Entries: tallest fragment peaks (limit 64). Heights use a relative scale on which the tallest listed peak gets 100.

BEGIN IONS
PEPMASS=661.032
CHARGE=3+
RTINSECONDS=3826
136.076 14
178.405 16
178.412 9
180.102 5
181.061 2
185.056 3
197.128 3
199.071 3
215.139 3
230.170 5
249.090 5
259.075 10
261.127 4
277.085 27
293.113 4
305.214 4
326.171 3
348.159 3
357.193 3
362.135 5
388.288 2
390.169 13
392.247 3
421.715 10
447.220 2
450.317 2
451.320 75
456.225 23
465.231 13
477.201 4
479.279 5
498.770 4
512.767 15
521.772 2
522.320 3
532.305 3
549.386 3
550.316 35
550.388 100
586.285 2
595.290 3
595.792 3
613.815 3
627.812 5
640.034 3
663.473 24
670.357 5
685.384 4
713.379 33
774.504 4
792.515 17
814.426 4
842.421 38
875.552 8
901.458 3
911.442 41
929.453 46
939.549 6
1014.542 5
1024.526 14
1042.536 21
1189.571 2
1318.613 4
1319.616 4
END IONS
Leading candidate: [+304.2071]-SSAYESLM[+15.9949]EIVK[+304.2071] (confidence 99%)
Mods: a TMTpro tag on the N-terminus, oxidation on M8 and a TMTpro tag on K12 | Theoretical neutral mass: 1980.0735 Da | Share of listed intensity explained: 79% | Measured neutral mass: 1980.074 Da
Annotation: 550.39: y2; 451.32: y1; 929.45: b6; 911.44: b6-18; 842.42: b5; 550.32: b3; 713.38: b4; 277.09: int. M[+15.9949]E; 663.47: y3; 1042.54: b7; 792.52: y4; 1024.53: b7-18; 136.08: immonium Y; 390.17: int. LM[+15.9949]E; 259.08: int. M[+15.9949]E-18; 875.55: y5-64; 939.55: y5; 479.28: b2; 249.09: int. M[+15.9949]E-28; 1014.54: a7; 305.21: tag ion; 477.20: int. ESLM[+15.9949]; 685.38: a4; 1319.62: b9 iso1; 1318.61: b9; 261.13: int. LM[+15.9949]; 774.50: y4-18; 293.11: int. YE; 814.43: a5; 392.25: b1; 901.46: a6; 348.16: int. SLM[+15.9949]; 532.31: b3-18; 522.32: a3; 1189.57: b8

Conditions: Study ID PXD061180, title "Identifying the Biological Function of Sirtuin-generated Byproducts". This sample is of Homo sapiens origin. The sample: strain: HCT116; material: cell lysate; extract: soluble fraction after 48-58 °C heat gradient; multiplexed treatments: water control, O-acetyl-ADP-ribose, ADP-ribose, nicotinamide, NAD, AMP (1 mM each). Digestion enzyme: trypsin. MS instrument: Orbitrap Fusion Lumos | fragmentation: HCD.